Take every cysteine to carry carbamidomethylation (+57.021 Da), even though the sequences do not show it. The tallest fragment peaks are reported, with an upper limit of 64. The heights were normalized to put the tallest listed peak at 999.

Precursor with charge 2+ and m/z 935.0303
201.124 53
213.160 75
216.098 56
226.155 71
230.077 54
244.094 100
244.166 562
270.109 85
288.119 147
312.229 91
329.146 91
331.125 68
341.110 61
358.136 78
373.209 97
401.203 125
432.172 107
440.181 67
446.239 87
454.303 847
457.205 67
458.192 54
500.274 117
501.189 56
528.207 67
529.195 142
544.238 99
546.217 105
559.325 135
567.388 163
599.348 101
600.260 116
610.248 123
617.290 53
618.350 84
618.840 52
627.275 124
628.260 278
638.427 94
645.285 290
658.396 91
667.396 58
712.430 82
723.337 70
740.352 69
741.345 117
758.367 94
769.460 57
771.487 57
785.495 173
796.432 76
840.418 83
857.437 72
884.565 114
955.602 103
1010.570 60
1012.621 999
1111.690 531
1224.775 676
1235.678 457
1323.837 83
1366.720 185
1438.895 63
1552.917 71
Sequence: TSQDNVLVGAVFALPLPK
How sure: very strong, 99%
Modifications: none
Molecular formula: C86H141N21O25
Mass error: +2.8 ppm
Share of listed intensity explained: 69%
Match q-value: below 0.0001
Source protein: Periplasmic chaperone PpiD (ppiD, A0A6L9JNT7)
Measured neutral mass: 1868.046 Da
Order not shown by the fragments: T1-Q3, P15-L16, P17-K18
Ions assigned: VL internal at 213.160; SQ internal at 216.098; y2-H2O at 226.155; DN internal at 230.077; QD internal at 244.094; y2 at 244.166; VLV internal at 312.229; DNV internal at 329.146; SQD internal at 331.125; QDN internal at 358.136; b4 at 432.172; y4 at 454.303; QDNV internal at 457.205; b5-H2O at 528.207; b5-NH3 at 529.195; b5 at 546.217; y5 at 567.388; a6 at 617.290; b6-H2O at 627.275; b6-NH3 at 628.260; y6 at 638.427; b6 at 645.285; b7-NH3 at 741.345; b7 at 758.367; y7 at 785.495; b8-NH3 at 840.418; b8 at 857.437; y8 at 884.565; y9 at 955.602; y10 at 1012.621; y11 at 1111.690; y12 at 1224.775; y13 at 1323.837; y15 at 1552.917
Looks chimeric with: ATDIVVLVVAADDGVMPQTIEAIQHAK [z=3] - b3 at 288.119; b4 at 401.203; b5 at 500.274; b6 at 599.348; y6 at 667.396; b7 at 712.430; y7 at 796.432; y9 at 1010.570; y11 at 1235.678; y12 at 1366.720

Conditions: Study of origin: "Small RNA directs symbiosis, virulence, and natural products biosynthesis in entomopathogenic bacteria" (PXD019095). Sample: Photorhabdus laumondii. The study examines how the Hfq-dependent small RNA ArcZ controls specialized metabolite production in entomopathogenic bacteria by base-pairing with the mRNA of the repressor HexA. Label-free proteomics of bacterial cell pellets was used alongside transcriptomics to describe the regulon. The proteins were cleaved with trypsin. The mass spectrometer used for acquisition was Q Exactive.